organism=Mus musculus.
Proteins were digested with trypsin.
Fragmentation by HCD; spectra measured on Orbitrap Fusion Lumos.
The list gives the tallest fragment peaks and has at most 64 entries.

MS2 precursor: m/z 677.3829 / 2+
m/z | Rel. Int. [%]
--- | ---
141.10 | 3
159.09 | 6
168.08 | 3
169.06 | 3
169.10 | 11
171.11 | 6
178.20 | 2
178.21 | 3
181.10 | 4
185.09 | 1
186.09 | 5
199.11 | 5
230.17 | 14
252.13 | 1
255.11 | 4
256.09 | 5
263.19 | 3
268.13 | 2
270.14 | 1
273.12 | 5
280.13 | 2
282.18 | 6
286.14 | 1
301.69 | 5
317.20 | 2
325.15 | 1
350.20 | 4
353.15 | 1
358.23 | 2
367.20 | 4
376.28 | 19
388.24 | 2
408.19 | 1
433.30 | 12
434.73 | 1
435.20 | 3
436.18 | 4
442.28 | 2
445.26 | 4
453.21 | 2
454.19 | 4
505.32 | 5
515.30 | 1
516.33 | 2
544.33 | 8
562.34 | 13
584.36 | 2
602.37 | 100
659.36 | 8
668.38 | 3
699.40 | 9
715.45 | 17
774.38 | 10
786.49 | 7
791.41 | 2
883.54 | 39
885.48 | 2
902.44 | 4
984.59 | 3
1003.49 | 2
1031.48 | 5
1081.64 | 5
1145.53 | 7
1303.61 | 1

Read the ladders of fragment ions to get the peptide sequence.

The uncharged mass of the precursor at m/z 677.3829 (2+) is 1352.751 Da.

y-ion ladder, read starting at the C-terminus, from H2O plus a proton (19.018):
y1 376.28: +357.26 = K(+229.16)
y2 505.32: +129.04 = E
y3 602.37: +97.05 = P
y4 715.45: +113.08 = L/I
y5 786.49: +71.04 = A
y6 883.54: +97.05 = P
y7 984.59: +101.05 = T
y8 1081.64: +97.05 = P
Between the last y ion and the whole peptide (MH+): 272.12 = a gap that this step does not resolve

b series from the N-terminal end, starting value H+ (1.007):
b2 186.09: +185.08 = perhaps A + N, or G + Q (order unknown)
b3 273.12: +87.03 = S

Combined: (185.08 Da)SPTPALPEK[TMT6plex]. These steps give only the mass of each gap. Any L could be I.

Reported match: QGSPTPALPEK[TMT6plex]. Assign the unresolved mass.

QG weighs 185.080, for the gap of 185.08.
The whole peptide comes to 1352.750 Da, against 1352.751 measured.

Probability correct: 99%
Assigned peaks: 141.10 internal PA-CO; 168.08 b2-H2O; 169.06 b2-NH3; 169.10 internal PA; 171.11 internal PT-CO; 181.10 internal PT-H2O; 185.09 internal SP; 186.09 b2; 199.11 internal PT; 230.17 tag ion; 252.13 internal TPA-H2O; 255.11 b3-H2O; 256.09 b3-NH3; 268.13 internal SPT-H2O; 270.14 internal TPA; 273.12 b3; 282.18 internal PAL; 286.14 internal SPT; 353.15 b4-NH3; 367.20 internal PTPA; 376.28 y1; 442.28 y6 2+; 453.21 b5-H2O; 454.19 b5-NH3; 505.32 y2; 584.36 y3-H2O; 602.37 y3; 668.38 p-H2O 2+; 715.45 y4; 786.49 y5; 883.54 y6; 984.59 y7; 1081.64 y8